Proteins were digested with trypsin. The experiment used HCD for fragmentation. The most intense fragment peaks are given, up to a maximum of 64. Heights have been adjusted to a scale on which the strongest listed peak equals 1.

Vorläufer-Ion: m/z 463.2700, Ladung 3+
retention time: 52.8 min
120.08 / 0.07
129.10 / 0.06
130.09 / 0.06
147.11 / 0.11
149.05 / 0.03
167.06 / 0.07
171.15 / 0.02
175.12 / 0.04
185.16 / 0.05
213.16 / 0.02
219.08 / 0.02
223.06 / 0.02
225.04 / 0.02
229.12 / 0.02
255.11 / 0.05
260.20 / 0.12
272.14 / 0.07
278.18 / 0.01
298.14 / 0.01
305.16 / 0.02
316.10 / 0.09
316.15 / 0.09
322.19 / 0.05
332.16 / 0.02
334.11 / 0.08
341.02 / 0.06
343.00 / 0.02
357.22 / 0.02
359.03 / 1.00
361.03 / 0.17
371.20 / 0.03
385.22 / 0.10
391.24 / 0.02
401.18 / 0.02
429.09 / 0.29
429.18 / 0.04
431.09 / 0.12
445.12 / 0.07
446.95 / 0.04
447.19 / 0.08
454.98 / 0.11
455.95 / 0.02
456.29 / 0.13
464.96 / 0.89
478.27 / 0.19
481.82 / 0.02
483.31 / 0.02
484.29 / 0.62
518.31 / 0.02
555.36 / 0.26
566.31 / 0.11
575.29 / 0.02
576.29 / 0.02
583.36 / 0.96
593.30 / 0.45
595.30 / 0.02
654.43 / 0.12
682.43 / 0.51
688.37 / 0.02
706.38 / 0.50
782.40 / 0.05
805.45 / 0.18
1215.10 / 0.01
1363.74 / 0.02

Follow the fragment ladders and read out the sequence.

The precursor, m/z 463.2700 with charge state 3+, has neutral mass 1386.788 Da.

Take water plus a proton (19.018) as the start and read the y series from the C-terminus:
y1 147.11: +128.09 = K
y2 260.20: +113.09 = L/I
y3 391.24: +131.04 = M
y4 478.27: +87.03 = S
y5 593.30: +115.03 = D
y6 706.38: +113.08 = L/I
y7 805.45: +99.07 = V
Interval from the last y ion to the full peptide (MH+): 582.35 = residues left unassigned

b fragments, read from the N-terminus, starting with one proton (1.007):
b2 272.14: +271.13 = possibly D + R
b3 385.22: +113.08 = L/I
b4 484.29: +99.07 = V
b5 583.36: +99.07 = V
b6 682.43: +99.07 = V

What the steps support is [271.13 Da]LVVVLDSMLK; they leave the rest open. L stands for leucine or isoleucine, which have the same mass.

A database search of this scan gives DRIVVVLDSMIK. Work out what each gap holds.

271.13 = DR (calculated 271.128)
The whole peptide comes to 1386.790 Da, against 1386.788 measured.

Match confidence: secure, 99%
Annotated peaks: 129.10 [y1-H2O+] | 130.09 [y1-NH3+] | 147.11 [y1+] | 185.16 [internal-IV-CO] | 213.16 [internal-IV] | 219.08 [internal-SM] | 229.12 [internal-LD] | 255.11 [b2-NH3+] | 260.20 [y2+] | 272.14 [b2+] | 298.14 [internal-LDS-H2O] | 316.10 [internal-DSM-H2O] | 316.15 [internal-LDS] | 332.16 [internal-SMI] | 334.11 [internal-DSM] | 357.22 [a3+] | 385.22 [b3+] | 391.24 [y3+] | 447.19 [internal-LDSM] | 456.29 [a4+] | 478.27 [y4+] | 484.29 [b4+] | 555.36 [a5+] | 575.29 [y5-H2O+] | 583.36 [b5+] | 593.30 [y5+] | 654.43 [a6+] | 682.43 [b6+] | 688.37 [y6-H2O+] | 706.38 [y6+] | 805.45 [y7+]